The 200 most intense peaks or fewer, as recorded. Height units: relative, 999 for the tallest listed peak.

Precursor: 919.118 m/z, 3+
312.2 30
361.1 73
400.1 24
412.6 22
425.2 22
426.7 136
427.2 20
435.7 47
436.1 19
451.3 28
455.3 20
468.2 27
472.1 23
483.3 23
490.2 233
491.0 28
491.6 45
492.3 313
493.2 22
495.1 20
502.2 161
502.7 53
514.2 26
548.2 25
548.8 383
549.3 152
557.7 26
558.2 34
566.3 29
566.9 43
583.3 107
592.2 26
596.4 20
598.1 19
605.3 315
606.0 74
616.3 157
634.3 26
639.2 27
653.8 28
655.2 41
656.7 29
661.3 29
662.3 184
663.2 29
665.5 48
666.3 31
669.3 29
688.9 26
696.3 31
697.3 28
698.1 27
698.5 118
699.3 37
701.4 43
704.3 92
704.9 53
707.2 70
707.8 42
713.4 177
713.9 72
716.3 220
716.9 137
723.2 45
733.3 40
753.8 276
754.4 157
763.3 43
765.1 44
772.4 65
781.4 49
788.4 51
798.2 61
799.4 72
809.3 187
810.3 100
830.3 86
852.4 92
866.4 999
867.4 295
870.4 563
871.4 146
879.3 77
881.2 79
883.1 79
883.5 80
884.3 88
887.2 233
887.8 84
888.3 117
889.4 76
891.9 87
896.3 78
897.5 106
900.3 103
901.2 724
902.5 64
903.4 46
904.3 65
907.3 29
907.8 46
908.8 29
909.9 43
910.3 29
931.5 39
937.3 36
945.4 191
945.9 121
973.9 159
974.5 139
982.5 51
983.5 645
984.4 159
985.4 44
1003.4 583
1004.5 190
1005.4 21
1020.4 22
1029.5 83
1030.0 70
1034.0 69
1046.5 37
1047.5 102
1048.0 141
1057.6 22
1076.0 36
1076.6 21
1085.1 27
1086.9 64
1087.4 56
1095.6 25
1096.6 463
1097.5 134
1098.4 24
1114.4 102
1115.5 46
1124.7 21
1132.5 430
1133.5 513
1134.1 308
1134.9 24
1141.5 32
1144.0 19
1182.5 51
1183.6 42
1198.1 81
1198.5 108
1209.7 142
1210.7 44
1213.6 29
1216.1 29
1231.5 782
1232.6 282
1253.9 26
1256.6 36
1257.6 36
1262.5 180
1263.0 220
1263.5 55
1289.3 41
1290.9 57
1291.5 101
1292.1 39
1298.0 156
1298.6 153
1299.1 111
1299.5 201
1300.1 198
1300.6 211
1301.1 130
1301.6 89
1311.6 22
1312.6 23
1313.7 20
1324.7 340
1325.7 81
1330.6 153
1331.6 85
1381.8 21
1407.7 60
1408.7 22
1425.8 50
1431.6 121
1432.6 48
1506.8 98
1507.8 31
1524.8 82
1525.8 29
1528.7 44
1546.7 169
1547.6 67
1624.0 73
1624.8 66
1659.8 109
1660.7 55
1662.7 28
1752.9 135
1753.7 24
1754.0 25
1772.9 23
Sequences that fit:
#1 [TMTpro]-YDDTALLLDTVVEHGFGDEEGR	99%
Molecular formula: C114[13C]7H184N28[15N]2O43; Monoisotopic mass: 2754.3309 Da; Share of listed intensity explained: 58%; Bond coverage: 20 of 21; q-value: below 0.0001; Measured neutral mass: 2754.332 Da; Residues the ladder does not order: G21-R22
Peaks accounted for:
- 361.1: y3
- 468.2: b1
- 490.2: y4
- 492.3: b6^2+
- 502.2: y9^2+
- 548.8: b7^2+
- 583.3: b2
- 605.3: y5
- 616.3: y11^2+
- 662.3: y6
- 663.2: y6 isotope
- 698.5: b3
- 699.3: b3 isotope
- 716.3: y13^2+
- 781.4: b4-18
- 799.4: b4
- 809.3: y7
- 810.3: y7 isotope
- 830.3: y15^2+
- 852.4: b5-18
- 866.4: y8
- 867.4: y8 isotope
- 870.4: b5
- 871.4: b5 isotope
- 887.2: y16^2+
- 945.4: b14^2+
- 973.9: b15^2+
- 983.5: b6
- 984.4: b6 isotope
- 1003.4: y9
- 1004.5: y9 isotope
- 1029.5: y19^2+
- 1047.5: b16^2+
- 1076.0: b17^2+
- 1096.6: b7
- 1097.5: b7 isotope
- 1132.5: y10
- 1133.5: b18^2+
- 1198.1: b19^2+
- 1209.7: b8
- 1210.7: b8 isotope
- 1231.5: y11
- 1232.6: y11 isotope
- 1262.5: b20^2+
- 1324.7: b9
- 1325.7: b9 isotope
- 1330.6: y12
- 1331.6: y12 isotope
- 1407.7: b10-18
- 1408.7: b10-18 isotope
- 1425.8: b10
- 1431.6: y13
- 1432.6: y13 isotope
- 1506.8: b11-18
- 1507.8: b11-18 isotope
- 1524.8: b11
- 1525.8: b11 isotope
- 1546.7: y14
- 1547.6: y14 isotope
- 1624.0: b12
- 1624.8: b12 isotope
- 1659.8: y15
- 1660.7: y15 isotope
- 1752.9: b13
- 1772.9: y16

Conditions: Sample: Streptomyces formicae. Protease used: trypsin. Measured on Orbitrap Eclipse (CID). Fragment tolerance: 0.5 m/z.